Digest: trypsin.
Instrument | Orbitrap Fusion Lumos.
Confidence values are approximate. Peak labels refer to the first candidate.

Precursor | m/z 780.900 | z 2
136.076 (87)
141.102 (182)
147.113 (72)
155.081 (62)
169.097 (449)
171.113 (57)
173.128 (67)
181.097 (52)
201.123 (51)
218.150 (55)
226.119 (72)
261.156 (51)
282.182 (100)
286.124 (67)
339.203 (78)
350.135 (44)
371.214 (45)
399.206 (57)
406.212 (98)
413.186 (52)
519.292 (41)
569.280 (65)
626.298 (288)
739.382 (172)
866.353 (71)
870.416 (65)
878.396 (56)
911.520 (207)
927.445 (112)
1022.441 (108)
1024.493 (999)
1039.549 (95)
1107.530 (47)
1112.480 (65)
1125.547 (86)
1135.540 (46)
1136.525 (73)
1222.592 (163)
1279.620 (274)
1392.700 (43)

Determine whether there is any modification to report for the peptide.
No modification to report.

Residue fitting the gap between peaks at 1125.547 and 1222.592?
The two peaks differ by 97.045; this matches proline (P), residue mass 97.053.

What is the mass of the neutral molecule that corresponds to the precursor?
The neutral mass is 1559.785 Da, from (m/z − 1.00728) × 2.

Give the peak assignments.
147.113 (y1 +K) | 218.150 (y2 +A) | 406.212 (y4 +GM) | 569.280 (y5 +Y) | 626.298 (y6 +G) | 739.382 (y7 +I) | 870.416 (y8 +M) | 927.445 (y9 +G) | 1024.493 (y10 +P) | 1125.547 (y11 +T) | 1222.592 (y12 +P) | 1279.620 (y13 +G) | 1392.700 (y14 +L) | 169.097 (b2 +PA) | 282.182 (b3 +L) | 339.203 (b4 +G) | 201.123 (y2-NH3) | 1107.530 (y11-H2O) | 519.292 (b6-H2O) | 141.102 (a2) | 155.081 (int. GP) | 171.113 (int. LG) | 286.124 (int. PGM) | 399.206 (int. PGMI) | 136.076 (Imm-Y)

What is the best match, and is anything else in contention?
1. PALGPTPGMIGYGMAK (99%)

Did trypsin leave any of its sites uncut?
The peptide contains none.